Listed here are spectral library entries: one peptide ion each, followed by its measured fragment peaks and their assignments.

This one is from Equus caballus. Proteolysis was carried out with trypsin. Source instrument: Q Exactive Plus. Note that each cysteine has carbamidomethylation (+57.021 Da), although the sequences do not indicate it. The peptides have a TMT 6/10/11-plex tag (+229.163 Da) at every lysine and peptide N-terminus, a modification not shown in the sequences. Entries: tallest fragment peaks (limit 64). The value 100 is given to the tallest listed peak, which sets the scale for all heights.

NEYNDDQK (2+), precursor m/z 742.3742
(110.071 16),
(112.087 4),
(138.055 21),
(144.065 7),
(147.076 6),
(155.126 14),
(158.092 8),
(168.065 6),
(173.149 12),
(175.119 23),
(176.159 9),
(186.076 6),
(186.152 11),
(188.159 6),
(204.086 10),
(230.170 100) (intact tag),
(247.196 4),
(248.124 7),
(248.180 5),
(252.109 4),
(269.171 5),
(287.190 21),
(316.218 9) (a1),
(326.190 9),
(343.173 5),
(344.212 19) (b1),
(360.198 30),
(372.280 14),
(376.275 17) (y1),
(400.275 15),
(445.260 12) (a2),
(473.254 26) (b2),
(475.224 6),
(487.308 7) (y2-17),
(504.333 44) (y2),
(509.339 5),
(537.335 10),
(619.362 17) (y3),
(636.316 9) (b3),
(651.377 8),
(675.352 5),
(732.876 7),
(733.368 12) (precursor-18(2+)),
(733.864 23) (precursor-17(2+)),
(750.358 7) (b4),
(831.400 6) (y5-17),
(848.419 6) (y5),
(865.382 16) (b5),
(945.435 6),
(980.410 30) (b6),
(1011.492 8) (y6),
(1037.442 5),
(1082.494 10),
(1108.467 6) (b7),
(1122.556 6),
(1126.481 5),
(1140.535 5) (y7),
(1237.573 6),
(1254.576 6),
(1308.598 8),
(1311.602 6),
(1325.616 24),
(1327.643 35),
(1329.625 41)
Estimated confidence: firm

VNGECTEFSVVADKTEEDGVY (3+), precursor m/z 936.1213
(102.055 25) (immonium E),
(120.081 100) (immonium F),
(133.043 13) (immonium C(cam)),
(136.076 28) (immonium Y),
(138.055 30),
(153.066 8),
(168.066 14),
(182.081 16) (y1),
(186.075 8),
(204.087 26),
(213.087 10) (int. TE-18),
(217.097 11),
(230.170 89) (intact tag),
(231.097 14) (int. TE),
(244.128 8),
(248.180 9),
(301.244 10) (a1),
(329.238 11) (b1),
(337.151 7),
(346.139 7),
(376.273 7),
(391.206 28),
(400.212 21),
(436.708 8),
(443.281 10) (b2),
(455.731 8),
(500.301 12) (b3),
(501.231 37),
(510.235 12),
(544.327 9) (int. ADK),
(618.280 20),
(627.283 8),
(629.344 37) (b4),
(698.374 7),
(789.376 28) (b5),
(832.416 10),
(872.407 14) (b6-18),
(889.436 9),
(890.427 26) (b6),
(991.467 9) (a7),
(998.020 16) (b14(2+)),
(998.502 12),
(1004.460 10),
(1018.482 15),
(1019.463 70) (b7),
(1048.527 11) (b15(2+)),
(1075.517 22),
(1113.039 11),
(1117.544 10),
(1146.562 10),
(1166.516 11) (b8),
(1174.577 23),
(1177.568 8) (b17(2+)),
(1235.076 14) (b18(2+)),
(1235.557 47) (b9-18),
(1245.634 10),
(1253.564 17) (b9),
(1263.615 27) (b19(2+)),
(1273.628 12),
(1284.595 9) (y9),
(1352.621 11) (b10),
(1353.608 7),
(1355.627 10) (y10),
(1454.672 9)
Estimated confidence: firm

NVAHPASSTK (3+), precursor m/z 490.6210
(101.071 5),
(110.071 100) (immonium H),
(112.087 2),
(116.017 3),
(133.043 4),
(141.102 23) (int. PA-28),
(169.097 16) (int. PA),
(175.119 7),
(175.156 2),
(176.159 2),
(186.124 4),
(188.160 2),
(230.170 29) (intact tag),
(235.119 2) (int. HP),
(248.183 11),
(256.129 5) (int. PAS),
(262.163 4),
(270.178 3),
(284.175 10),
(287.191 4),
(312.194 5),
(317.201 5),
(319.184 4),
(326.192 14) (b4(2+)),
(341.197 13),
(344.212 15) (b1),
(349.711 8),
(358.265 3) (y1-18),
(360.199 2),
(374.717 3) (b5(2+)),
(376.275 19) (y1),
(386.259 8),
(391.229 4),
(396.715 3),
(401.237 3),
(402.297 3),
(405.227 8) (int. VAHP),
(410.240 10) (b6(2+)),
(415.286 9) (a2),
(430.286 14),
(440.744 3),
(442.296 2),
(443.281 26) (b2),
(460.311 2),
(463.307 11),
(477.323 9) (y2),
(486.324 5) (a3),
(513.319 3),
(514.318 55) (b3),
(523.320 3),
(524.824 8),
(539.347 2),
(564.355 11) (y3),
(567.344 6),
(574.340 3),
(576.358 2),
(591.366 9),
(623.382 11) (a4),
(633.380 2) (y4-18),
(651.383 46) (b4),
(662.408 7),
(681.388 3),
(722.423 16) (y5),
(819.475 9)
Estimated confidence: firm

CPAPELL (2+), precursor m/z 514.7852
(101.071 11),
(102.055 6) (immonium E),
(110.072 34),
(120.081 45),
(132.102 17) (y1),
(133.086 5),
(136.076 18),
(147.076 13),
(156.077 24),
(159.092 4),
(169.097 5),
(169.133 9),
(170.045 8),
(171.076 3),
(173.149 7),
(175.119 11),
(175.156 3),
(176.159 5),
(187.071 9),
(188.159 3),
(197.128 11),
(198.087 6),
(199.108 22),
(204.097 11),
(215.091 4),
(216.097 4),
(227.102 42),
(230.136 6),
(230.170 64) (intact tag),
(231.097 6),
(244.130 13),
(245.186 13) (y2),
(248.180 13),
(265.652 4),
(279.649 13),
(285.134 4),
(287.191 4),
(297.156 5),
(301.206 4),
(303.144 3),
(329.238 4),
(340.186 6) (int. PEL),
(343.255 10),
(345.196 6),
(352.254 5),
(358.227 4),
(362.205 21) (a1),
(376.276 11),
(384.187 10),
(386.260 8),
(389.197 4),
(390.200 100) (b1),
(444.263 6),
(487.252 11) (b2),
(489.358 4),
(499.343 5),
(530.295 24) (a3),
(558.290 80) (b3),
(613.391 15),
(647.315 5),
(726.466 4),
(756.388 26) (a5),
(784.385 69) (b5),
(897.462 4) (b6)
Estimated confidence: good

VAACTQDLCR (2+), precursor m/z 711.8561
(101.071 8) (immonium Q),
(110.072 22),
(112.087 6) (immonium R-17),
(115.087 6),
(116.071 7),
(133.043 8) (immonium C(cam)),
(136.076 4),
(138.055 22),
(141.102 5),
(144.065 7),
(147.076 28),
(158.092 7) (y1-17),
(168.065 9),
(170.045 11),
(173.149 12),
(175.119 25) (y1),
(175.156 7),
(176.160 7),
(186.075 5),
(186.153 6),
(187.070 13),
(188.159 10),
(204.100 15),
(212.642 4),
(226.118 6),
(230.170 100) (intact tag),
(245.077 5),
(248.180 20),
(261.168 5),
(287.191 4),
(301.209 5),
(301.243 12) (a1),
(317.202 11),
(318.123 9) (y2-17),
(329.239 11) (b1),
(330.235 5),
(331.218 7),
(358.227 5),
(359.212 5),
(376.276 9),
(388.239 28),
(400.276 8) (b2),
(412.576 5),
(412.910 5),
(428.175 6),
(448.232 17) (y3),
(473.329 12),
(501.323 59),
(631.343 5) (b4),
(685.404 4),
(689.412 9),
(702.345 5),
(813.464 5),
(830.408 6),
(928.488 12),
(975.481 11) (b7),
(977.505 4),
(1057.523 6),
(1094.461 8) (y9),
(1114.550 4),
(1193.539 4),
(1264.640 7),
(1265.569 16),
(1266.604 20)
Estimated confidence: firm